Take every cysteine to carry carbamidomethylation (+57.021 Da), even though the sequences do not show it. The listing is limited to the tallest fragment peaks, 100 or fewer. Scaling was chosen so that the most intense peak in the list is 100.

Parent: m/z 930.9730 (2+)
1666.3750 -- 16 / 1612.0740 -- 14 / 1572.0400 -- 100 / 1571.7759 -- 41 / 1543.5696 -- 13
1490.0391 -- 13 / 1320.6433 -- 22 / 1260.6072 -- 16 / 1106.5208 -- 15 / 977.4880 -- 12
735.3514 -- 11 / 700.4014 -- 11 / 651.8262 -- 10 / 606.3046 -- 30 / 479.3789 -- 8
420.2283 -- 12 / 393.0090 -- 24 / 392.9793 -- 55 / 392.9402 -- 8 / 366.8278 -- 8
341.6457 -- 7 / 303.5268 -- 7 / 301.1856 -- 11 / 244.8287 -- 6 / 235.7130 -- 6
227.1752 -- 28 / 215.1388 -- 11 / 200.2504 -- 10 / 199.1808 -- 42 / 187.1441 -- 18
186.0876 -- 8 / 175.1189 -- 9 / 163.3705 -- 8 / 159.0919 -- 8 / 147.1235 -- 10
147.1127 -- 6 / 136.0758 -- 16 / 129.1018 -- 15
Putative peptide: IIANETLEELEWCLK [0.99]
Modifications: only the fixed ones | Formula: C83H133N19O27S | Mass error: -1.3 ppm | Order not shown by the fragments: A3-E5, T6-L7, E9-L10, C13-L14
Identified fragments: 129.1018 y1-H2O+, 147.1127 y1+, 159.0919 imm W, 199.1808 a2+, 227.1752 b2+, 420.2283 y3+, 606.3046 y4+, 651.8262 y10-H2O++, 735.3514 y5+, 977.4880 y7+, 1106.5208 y8+, 1320.6433 y10+

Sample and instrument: The sample comes from Schistosoma mansoni. Sample conditions: material: esophageal fragment; time: adult, 45 days after mouse infection. Protease used: trypsin.